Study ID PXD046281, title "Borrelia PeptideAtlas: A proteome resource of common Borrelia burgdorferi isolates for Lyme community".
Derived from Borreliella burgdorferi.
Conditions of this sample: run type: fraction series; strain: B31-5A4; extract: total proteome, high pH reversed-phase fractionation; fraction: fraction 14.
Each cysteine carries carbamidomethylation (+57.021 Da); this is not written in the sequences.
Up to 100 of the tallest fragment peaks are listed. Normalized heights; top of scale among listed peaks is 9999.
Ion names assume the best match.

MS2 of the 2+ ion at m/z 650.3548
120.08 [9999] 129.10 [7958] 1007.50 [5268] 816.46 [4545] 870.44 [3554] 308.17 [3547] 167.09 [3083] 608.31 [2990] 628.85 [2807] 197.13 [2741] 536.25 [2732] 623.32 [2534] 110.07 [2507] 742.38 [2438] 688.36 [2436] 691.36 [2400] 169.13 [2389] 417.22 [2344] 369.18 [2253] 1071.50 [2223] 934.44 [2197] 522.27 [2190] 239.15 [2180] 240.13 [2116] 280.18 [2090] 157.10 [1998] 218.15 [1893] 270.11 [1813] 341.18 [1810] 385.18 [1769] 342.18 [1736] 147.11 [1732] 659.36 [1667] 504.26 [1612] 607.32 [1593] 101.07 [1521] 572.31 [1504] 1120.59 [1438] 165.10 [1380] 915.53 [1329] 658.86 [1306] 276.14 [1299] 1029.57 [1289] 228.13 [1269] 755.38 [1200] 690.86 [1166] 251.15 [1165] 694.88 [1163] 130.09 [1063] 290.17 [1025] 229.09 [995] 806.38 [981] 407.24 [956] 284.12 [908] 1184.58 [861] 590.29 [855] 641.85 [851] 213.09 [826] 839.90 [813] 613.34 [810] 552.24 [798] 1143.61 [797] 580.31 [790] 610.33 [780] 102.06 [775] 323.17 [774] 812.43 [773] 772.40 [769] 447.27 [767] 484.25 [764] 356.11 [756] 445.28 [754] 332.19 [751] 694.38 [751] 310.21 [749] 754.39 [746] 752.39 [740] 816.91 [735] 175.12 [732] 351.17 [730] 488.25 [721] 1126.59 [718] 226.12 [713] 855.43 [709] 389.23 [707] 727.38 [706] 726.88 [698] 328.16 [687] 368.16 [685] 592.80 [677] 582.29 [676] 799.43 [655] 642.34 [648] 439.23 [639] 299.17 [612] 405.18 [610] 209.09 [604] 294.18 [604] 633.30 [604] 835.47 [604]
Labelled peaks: -
Matches: unknown